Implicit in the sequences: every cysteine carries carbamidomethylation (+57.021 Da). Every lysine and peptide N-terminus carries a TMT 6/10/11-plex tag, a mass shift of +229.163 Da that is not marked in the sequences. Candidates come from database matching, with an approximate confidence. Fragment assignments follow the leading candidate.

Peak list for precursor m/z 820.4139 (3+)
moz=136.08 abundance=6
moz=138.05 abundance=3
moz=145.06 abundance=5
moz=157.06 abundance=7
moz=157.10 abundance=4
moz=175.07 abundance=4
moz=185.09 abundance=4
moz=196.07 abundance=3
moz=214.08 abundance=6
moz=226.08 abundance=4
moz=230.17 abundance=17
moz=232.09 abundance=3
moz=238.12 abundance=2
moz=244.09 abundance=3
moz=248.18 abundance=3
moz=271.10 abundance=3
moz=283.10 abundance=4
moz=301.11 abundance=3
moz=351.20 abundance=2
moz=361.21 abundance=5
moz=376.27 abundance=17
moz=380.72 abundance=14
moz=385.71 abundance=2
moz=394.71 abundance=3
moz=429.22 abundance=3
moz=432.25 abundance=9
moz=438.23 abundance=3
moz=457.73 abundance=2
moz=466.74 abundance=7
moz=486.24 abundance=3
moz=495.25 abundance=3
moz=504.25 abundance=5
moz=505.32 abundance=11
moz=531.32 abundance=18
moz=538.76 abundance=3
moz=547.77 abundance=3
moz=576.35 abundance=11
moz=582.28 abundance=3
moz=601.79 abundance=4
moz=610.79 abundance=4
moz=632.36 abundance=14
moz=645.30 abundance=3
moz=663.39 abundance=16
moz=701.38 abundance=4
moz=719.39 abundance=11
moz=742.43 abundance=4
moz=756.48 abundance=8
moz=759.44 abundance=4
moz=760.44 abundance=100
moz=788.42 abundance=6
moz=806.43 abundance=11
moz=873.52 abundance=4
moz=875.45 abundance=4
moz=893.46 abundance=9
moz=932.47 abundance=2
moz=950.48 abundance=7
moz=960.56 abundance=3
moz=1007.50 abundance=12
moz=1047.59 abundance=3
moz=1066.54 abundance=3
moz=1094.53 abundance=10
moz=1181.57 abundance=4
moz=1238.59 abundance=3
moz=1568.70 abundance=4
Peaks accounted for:
376.27 → y1
505.32 → y2
576.35 → y3
663.39 → y4
760.44 → y5
380.72 → y5++
873.52 → y6
960.56 → y7
1047.59 → y8
361.21 → b1
432.25 → b2
531.32 → b3
632.36 → b4
719.39 → b5
806.43 → b6
893.46 → b7
950.48 → b8
1007.50 → b9
1094.53 → b10
1181.57 → b11
1238.59 → b12
742.43 → y5-H2O
701.38 → b5-H2O
788.42 → b6-H2O
875.45 → b7-H2O
932.47 → b8-H2O
1568.70 → b16-H2O
1066.54 → a10
145.06 → int. SG
157.06 → int. SS-H2O
157.10 → int. PS-CO
175.07 → int. SS
185.09 → int. PS
214.08 → int. SSG-H2O
232.09 → int. SSG
230.17 → whole tag
Interpretation: MAVTSSSGGSSGSSSSIPSAEK (prob. 99%)
PTMs: only the fixed ones; Chemical formula: C94[13C]8H173N25[15N]2O40S; Intensity explained: 79%; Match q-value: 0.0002; Observed mass: 2458.220 Da; Stretches of unproven order: none

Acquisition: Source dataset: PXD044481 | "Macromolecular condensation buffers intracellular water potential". Source organism: Mus musculus. Recorded for this sample: material: primary lung fibroblasts; tmt channels: control, hypoosmotic, hyperosmotic, low temperature, high temperature (duplicates) mixed in one run. Digested with trypsin. Setup: Q Exactive, HCD.